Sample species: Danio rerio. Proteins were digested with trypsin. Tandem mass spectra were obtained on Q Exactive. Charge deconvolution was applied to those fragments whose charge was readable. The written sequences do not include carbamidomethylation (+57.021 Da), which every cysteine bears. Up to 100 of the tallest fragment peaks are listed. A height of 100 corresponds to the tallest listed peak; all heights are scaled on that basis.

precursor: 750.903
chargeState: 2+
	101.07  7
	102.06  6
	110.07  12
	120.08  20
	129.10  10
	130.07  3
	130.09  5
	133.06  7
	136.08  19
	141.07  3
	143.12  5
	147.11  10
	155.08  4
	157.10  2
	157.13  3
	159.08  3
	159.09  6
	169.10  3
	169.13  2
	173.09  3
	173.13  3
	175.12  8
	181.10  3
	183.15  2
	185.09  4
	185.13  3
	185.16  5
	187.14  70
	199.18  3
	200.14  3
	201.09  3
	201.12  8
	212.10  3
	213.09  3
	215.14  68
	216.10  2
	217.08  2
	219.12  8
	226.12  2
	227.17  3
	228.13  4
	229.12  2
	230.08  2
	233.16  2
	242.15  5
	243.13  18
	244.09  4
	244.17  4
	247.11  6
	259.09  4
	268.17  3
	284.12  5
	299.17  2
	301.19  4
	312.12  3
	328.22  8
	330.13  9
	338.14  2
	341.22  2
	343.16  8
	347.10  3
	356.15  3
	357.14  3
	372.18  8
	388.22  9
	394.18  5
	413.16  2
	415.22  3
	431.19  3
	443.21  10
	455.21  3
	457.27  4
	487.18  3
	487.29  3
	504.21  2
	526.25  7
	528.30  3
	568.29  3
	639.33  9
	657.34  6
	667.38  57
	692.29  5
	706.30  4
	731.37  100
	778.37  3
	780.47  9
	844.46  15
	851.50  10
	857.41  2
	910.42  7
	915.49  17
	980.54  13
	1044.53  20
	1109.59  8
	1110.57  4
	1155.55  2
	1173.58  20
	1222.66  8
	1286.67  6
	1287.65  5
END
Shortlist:
1) TIIEEAIPM[Oxidation]VSGPK [0.80]
2) TIIEEAIP[Oxidation]MVSGPK [0.20]
Species: Danio rerio
Fragment ions (best match): {"y7": 731.37, "a2": 187.14, "b2": 215.14, "y7-CH4SO": 667.38, "y10": 1044.53, "y11": 1173.58, "internal IE": 243.13, "y9": 915.49, "y8": 844.46, "y10-CH4SO": 980.54, "y1": 147.11, "y9-CH4SO": 851.50, "y1-H2O": 129.10, "internal IEEA": 443.21, "y4": 388.22, "b6-H2O": 639.33, "y8-CH4SO": 780.47, "internal EEA": 330.13, "y11-CH4SO": 1109.59, "b3": 328.22, "y12-CH4SO": 1222.66, "internal M[Oxidation]V-CO": 219.12, "internal IEE": 372.18, "b6": 657.34, "immonium E": 102.06, "y12": 1286.67, "internal M[Oxidation]V": 247.11, "y1-NH3": 130.09, "y2": 244.17, "internal EE": 259.09, "internal GP": 155.08, "y3": 301.19, "b4": 457.27, "internal EA": 201.09, "internal II-CO": 199.18, "internal EEA-H2O": 312.12, "internal AI-CO": 157.13, "internal PM[Oxidation]VS": 431.19, "b5-H2O": 568.29, "internal II": 227.17, "internal AI": 185.13, "internal EA-CO": 173.09, "y5": 487.29}